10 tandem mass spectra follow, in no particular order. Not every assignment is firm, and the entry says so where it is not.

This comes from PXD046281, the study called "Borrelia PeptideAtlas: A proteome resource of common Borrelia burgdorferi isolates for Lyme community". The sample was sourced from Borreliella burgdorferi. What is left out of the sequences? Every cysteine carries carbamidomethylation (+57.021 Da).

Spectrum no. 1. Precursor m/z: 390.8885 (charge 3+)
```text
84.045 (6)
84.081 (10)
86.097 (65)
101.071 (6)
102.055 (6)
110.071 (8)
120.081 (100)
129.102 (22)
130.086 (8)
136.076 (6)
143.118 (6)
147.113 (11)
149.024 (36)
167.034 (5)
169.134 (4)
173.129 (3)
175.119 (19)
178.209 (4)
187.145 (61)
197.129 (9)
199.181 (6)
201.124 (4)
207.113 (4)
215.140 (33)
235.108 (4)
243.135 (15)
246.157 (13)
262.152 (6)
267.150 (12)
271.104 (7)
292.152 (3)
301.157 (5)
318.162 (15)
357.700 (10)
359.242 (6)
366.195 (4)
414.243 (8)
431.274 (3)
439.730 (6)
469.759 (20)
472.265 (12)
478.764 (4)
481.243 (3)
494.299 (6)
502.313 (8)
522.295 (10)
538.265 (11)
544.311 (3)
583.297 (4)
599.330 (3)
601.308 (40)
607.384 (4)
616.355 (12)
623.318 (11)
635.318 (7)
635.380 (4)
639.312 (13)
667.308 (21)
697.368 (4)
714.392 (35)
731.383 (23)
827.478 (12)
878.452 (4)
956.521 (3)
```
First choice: no confident match

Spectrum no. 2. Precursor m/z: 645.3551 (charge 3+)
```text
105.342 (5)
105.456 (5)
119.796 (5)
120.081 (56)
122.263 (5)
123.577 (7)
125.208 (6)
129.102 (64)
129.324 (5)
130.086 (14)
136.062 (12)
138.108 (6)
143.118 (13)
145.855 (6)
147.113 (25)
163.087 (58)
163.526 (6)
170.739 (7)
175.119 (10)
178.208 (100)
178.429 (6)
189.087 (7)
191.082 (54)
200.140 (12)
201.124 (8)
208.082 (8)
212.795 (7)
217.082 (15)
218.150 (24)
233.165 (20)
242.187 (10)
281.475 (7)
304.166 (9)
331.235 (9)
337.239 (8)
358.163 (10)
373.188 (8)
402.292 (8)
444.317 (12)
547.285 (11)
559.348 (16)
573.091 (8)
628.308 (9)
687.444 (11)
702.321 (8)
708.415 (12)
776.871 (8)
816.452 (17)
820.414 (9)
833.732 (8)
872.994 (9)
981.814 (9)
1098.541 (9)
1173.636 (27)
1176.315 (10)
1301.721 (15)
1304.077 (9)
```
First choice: [Acetyl]-FLSELKEDEIKDLLAK with an M+1 precursor
Probability: 99%
Ions assigned: Imm-F at 120.081; y1-H2O at 129.102; y1-NH3 at 130.086; y1 at 147.113; y2-H2O at 200.140; y2-NH3 at 201.124; y2 at 218.150; y3 at 331.235; internal DEI at 358.163; y4 at 444.317; y5 at 559.348; y6 at 687.444; y10 at 1173.636; y11 at 1301.721

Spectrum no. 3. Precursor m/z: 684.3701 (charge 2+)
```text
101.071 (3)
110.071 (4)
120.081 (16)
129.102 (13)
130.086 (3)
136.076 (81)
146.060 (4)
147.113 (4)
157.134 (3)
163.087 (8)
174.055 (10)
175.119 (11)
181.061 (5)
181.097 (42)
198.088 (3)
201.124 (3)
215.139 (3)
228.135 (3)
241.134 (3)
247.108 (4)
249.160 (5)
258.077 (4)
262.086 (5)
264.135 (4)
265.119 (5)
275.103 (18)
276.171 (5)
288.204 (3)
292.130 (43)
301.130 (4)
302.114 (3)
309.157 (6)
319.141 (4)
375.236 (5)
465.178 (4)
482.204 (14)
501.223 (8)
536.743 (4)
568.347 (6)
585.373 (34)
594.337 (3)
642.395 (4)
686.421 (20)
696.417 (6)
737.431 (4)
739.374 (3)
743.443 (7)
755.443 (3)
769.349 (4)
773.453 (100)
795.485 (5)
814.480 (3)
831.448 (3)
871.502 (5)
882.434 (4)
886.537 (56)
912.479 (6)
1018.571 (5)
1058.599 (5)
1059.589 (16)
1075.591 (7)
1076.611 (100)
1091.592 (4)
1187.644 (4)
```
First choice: no confident match

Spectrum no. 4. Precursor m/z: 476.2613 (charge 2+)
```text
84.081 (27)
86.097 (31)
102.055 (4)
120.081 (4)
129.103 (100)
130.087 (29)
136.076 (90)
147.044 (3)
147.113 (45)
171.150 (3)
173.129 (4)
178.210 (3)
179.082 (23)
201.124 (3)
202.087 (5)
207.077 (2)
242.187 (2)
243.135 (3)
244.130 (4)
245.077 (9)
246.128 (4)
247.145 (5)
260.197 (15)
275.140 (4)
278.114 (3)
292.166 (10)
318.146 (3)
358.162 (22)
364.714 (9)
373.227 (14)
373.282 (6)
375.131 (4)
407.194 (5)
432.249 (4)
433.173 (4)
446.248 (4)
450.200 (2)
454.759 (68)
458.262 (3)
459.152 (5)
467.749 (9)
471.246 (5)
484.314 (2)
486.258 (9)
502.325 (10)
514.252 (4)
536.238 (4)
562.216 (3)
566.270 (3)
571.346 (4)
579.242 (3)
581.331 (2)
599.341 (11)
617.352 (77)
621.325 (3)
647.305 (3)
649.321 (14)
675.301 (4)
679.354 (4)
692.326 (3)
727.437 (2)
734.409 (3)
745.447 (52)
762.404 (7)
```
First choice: KYLN[Deamidated]GDLK
Probability: 99%
Ions assigned: Imm-K-NH3 at 84.081; Imm-L/I at 86.097; y1-H2O at 129.103; y1-NH3 at 130.087; Imm-Y at 136.076; y1 at 147.113; y2-H2O at 242.187; y2 at 260.197; b2-NH3 at 275.140; b2 at 292.166; y4 at 432.249; prec-NH3 2+ at 467.749; b6-NH3 at 675.301; b6 at 692.326

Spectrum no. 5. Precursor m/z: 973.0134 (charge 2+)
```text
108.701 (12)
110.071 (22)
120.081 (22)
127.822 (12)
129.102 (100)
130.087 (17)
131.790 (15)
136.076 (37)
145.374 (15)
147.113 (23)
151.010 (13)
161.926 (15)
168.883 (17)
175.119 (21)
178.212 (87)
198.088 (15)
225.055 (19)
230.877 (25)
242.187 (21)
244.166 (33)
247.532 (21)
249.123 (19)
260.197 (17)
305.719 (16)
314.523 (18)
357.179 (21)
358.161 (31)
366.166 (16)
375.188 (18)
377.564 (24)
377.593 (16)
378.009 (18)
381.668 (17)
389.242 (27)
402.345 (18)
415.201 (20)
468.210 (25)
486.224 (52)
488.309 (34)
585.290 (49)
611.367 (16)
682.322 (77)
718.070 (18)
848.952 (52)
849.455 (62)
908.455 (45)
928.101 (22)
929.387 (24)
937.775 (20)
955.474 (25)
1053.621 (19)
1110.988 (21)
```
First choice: unknown

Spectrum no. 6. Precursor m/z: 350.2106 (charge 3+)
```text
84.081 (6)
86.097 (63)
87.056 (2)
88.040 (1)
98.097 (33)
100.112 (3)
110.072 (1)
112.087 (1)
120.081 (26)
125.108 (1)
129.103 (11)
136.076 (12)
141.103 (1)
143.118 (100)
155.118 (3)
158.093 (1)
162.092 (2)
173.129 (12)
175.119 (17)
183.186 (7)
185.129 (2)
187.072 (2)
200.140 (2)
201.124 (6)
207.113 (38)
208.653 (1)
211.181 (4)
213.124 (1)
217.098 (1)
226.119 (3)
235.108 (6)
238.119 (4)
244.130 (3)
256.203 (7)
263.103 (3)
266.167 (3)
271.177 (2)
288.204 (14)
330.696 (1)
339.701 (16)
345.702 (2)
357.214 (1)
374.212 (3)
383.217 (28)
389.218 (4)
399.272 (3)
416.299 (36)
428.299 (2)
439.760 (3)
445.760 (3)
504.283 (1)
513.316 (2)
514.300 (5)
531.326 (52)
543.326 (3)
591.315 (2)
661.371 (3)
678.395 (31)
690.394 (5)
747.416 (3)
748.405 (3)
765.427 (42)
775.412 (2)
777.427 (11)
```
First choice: [Acetyl]-KLSFIKN[Deamidated]R
Probability: 70%
Lower-ranked matches: [Acetyl]-KLSIFKN[Deamidated]R (5%); anything else (25%)
These differ by one swap of neighbours.
Ions assigned, assuming the first: Imm-K-NH3 at 84.081; Imm-L/I at 86.097; Imm-R-NH3 at 112.087; Imm-F at 120.081; a1 at 143.118; y1-NH3 at 158.093; internal LS-CO at 173.129; y1 at 175.119; internal LS at 201.124; internal SF-CO at 207.113; internal SF-H2O at 217.098; internal SF at 235.108; internal KN[Deamidated] at 244.130; a2 at 256.203; y4 2+ at 266.167; y5 2+ at 339.701; internal IKN[Deamidated] at 357.214; y6-H2O 2+ at 374.212; y6 2+ at 383.217; y7 2+ at 439.760; internal FIKN[Deamidated] at 504.283; y4-H2O at 513.316; y4-NH3 at 514.300; y4 at 531.326; y5-NH3 at 661.371; y5 at 678.395; y6-H2O at 747.416; y6-NH3 at 748.405; y6 at 765.427

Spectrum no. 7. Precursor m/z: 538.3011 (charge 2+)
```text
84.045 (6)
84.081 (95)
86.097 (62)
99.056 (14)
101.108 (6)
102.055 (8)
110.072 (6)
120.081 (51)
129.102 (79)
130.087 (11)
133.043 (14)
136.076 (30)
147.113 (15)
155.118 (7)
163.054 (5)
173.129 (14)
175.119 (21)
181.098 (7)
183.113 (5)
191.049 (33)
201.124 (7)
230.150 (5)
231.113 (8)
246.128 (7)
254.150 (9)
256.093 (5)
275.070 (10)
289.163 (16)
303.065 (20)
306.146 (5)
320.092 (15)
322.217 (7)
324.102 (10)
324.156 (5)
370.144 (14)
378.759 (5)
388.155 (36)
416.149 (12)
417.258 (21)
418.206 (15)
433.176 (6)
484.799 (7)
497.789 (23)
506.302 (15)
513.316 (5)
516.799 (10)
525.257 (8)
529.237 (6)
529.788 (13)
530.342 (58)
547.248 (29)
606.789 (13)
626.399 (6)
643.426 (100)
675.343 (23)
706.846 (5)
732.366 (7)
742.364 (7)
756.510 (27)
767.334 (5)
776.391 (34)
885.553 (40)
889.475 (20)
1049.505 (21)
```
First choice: [Acetyl]-M[Oxidation]EIILNKR with an M+1 precursor
Probability: 90%
Ions assigned: Imm-E-H2O at 84.045; Imm-K-NH3 at 84.081; Imm-L/I at 86.097; Imm-K at 101.108; Imm-E at 102.055; y1 at 175.119; y5 2+ at 322.217; y6 2+ at 378.759; y3 at 417.258; y4-NH3 at 513.316; y4 at 530.342; y5-NH3 at 626.399; y5 at 643.426; y6 at 756.510; y7 at 885.553

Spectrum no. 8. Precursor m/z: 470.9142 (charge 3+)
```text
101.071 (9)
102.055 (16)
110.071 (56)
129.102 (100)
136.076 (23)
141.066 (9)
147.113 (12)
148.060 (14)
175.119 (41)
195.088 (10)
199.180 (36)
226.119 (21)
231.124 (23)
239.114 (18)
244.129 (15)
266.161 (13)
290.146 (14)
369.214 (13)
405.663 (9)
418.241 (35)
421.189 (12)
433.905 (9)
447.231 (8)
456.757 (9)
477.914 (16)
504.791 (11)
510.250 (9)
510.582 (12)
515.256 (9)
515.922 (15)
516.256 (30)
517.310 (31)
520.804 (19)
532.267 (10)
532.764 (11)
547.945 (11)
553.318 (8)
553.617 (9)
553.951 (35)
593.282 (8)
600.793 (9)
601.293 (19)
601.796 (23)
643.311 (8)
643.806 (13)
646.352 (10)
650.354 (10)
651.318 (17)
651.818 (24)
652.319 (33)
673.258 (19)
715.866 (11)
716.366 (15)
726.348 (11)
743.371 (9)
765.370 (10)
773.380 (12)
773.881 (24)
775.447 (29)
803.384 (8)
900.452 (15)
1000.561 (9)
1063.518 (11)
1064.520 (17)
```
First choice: no reliable match

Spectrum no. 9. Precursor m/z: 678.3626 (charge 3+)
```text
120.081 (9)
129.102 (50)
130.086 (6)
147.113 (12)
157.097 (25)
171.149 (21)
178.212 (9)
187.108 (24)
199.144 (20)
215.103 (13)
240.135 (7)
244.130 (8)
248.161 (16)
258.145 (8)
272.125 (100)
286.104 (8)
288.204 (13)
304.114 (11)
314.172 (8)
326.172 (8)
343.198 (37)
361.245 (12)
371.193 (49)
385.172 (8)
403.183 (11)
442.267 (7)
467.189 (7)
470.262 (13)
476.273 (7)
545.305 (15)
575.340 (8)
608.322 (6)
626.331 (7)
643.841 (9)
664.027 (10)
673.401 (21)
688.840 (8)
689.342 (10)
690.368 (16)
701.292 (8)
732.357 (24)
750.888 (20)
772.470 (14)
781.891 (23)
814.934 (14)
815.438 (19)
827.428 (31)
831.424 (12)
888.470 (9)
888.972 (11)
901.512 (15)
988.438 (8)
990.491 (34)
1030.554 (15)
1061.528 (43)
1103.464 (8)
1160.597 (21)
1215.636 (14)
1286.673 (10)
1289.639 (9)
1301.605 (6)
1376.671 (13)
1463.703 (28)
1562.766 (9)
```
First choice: [Acetyl]-ITFKDVAGQEEVKQELR with an M+1 precursor
Probability: 99%
Ions assigned: Imm-F at 120.081; b4-NH3 2+ at 258.145; y2 at 288.204; y4 at 545.305; y10 2+ at 608.322; y16 3+ at 626.331; y11 2+ at 643.841; y5 at 673.401; y13 2+ at 750.888; y6 at 772.470; y14 2+ at 814.934; y14 2+ iso1 at 815.438; y15 2+ at 888.470; y15 2+ iso1 at 888.972; y7 at 901.512; y8 at 1030.554; y10 at 1215.636; y11 at 1286.673

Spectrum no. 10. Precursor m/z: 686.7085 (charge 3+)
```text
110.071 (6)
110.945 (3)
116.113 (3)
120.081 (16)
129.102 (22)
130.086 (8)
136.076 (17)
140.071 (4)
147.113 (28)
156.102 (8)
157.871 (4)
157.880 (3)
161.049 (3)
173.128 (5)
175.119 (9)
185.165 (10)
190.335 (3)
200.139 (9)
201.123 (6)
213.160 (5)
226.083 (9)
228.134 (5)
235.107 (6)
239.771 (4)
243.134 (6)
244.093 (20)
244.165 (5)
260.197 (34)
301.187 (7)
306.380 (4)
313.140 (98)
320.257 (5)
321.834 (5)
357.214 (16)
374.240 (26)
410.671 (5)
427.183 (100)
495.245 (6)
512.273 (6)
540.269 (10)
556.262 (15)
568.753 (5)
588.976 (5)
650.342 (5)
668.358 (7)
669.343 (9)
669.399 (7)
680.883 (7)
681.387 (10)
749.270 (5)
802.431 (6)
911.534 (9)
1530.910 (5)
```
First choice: unidentified